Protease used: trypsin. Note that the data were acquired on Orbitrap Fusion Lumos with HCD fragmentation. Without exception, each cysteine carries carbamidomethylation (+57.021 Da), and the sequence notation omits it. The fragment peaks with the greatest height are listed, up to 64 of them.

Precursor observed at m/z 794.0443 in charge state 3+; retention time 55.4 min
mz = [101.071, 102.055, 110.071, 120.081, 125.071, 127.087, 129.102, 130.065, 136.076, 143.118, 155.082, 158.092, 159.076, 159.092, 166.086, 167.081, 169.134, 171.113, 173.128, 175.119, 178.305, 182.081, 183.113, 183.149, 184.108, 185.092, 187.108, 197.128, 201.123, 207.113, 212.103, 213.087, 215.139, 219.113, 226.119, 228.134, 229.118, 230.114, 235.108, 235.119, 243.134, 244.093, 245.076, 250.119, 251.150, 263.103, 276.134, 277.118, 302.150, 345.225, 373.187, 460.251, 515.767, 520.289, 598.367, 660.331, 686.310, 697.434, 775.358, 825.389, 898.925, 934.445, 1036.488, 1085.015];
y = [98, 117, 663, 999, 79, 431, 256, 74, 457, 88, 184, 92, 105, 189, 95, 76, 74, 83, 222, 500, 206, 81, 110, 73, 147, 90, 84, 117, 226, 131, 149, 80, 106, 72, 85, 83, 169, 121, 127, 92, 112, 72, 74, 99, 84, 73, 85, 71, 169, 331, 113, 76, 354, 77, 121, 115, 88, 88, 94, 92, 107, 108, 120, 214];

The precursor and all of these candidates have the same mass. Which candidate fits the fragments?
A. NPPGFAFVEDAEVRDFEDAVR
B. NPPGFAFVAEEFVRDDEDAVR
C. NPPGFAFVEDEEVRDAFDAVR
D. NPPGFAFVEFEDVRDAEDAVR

Option: D; peptide: NPPGFAFVEFEDVRDAEDAVR. Matching b and y ions: 9 for A, 9 for B, 9 for C and 12 for D.

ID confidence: 99%
Explained peaks:
| m/z | ion |
|---|---|
| 175.119 | y1 |
| 345.225 | y3 |
| 460.251 | y4 |
| 660.331 | y6 |
| 775.358 | y7 |
| 515.767 | y9^2+ |
| 825.389 | y14^2+ |
| 898.925 | y15^2+ |
| 934.445 | y16^2+ |
| 1036.488 | y18^2+ |
| 1085.015 | y19^2+ |
| 212.103 | b2 |
| 158.092 | y1-NH3 |
| 184.108 | a2 |
| 276.134 | internal-GFA |
| 302.150 | internal-PGF |
| 373.187 | internal-PGFA |
| 102.055 | imm. E |
| 120.081 | imm. F |